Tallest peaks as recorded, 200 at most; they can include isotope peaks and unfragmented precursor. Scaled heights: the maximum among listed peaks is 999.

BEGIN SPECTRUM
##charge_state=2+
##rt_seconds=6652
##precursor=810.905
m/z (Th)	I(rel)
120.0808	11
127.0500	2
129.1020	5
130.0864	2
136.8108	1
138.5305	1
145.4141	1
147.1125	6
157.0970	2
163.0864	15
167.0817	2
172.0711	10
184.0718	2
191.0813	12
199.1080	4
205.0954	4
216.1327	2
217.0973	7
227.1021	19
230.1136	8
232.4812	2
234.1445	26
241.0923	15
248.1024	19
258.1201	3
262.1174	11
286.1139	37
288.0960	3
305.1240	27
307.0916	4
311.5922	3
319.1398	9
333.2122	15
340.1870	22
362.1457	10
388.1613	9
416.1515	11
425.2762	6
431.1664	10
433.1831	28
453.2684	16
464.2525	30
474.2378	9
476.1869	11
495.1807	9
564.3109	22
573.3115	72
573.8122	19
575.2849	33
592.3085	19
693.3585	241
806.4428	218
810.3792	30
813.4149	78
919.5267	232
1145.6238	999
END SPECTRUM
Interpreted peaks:
147.1125: y1
234.1445: y2
333.2122: y3
464.2525: y4
592.3085: y5
693.3585: y6
806.4428: y7
919.5267: y8
1145.6238: y10
573.3115: y10++
191.0813: b1
248.1024: b2
305.1240: b3
362.1457: b4
476.1869: b5
129.1020: y1-H2O
130.0864: y1-NH3
216.1327: y2-H2O
575.2849: y5-NH3
564.3109: y10-H2O++
163.0864: a1
172.0711: int GN
199.1080: int PE-CO
227.1021: int PE
230.1136: int TQ
286.1139: int GGGN
340.1870: int PEL
453.2684: int PELL
474.2378: int LTQM
120.0808: Imm-F
573.8122: y10++ isotope
Candidate peptides:
1. (carb)-FGGGNPELLTQMVSK - strong
PTMs: carbamylation on the N-terminus | Elemental formula: C70H113N19O23S | Intensity explained: 89% | Bonds covered: 13 of 14 | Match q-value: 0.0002 | Protein match: Trifunctional enzyme subunit alpha, mitochondrial (HADHA, P40939) | Order taken from the database: P6-E7

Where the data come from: In terms of species, the sample is from Homo sapiens. Conditions of this sample: clinical group: ovarian cancer metastasis; extract: ECM enrichment, urea solubilization, trypsin digest. The protease here was trypsin. Recorded on Q Exactive.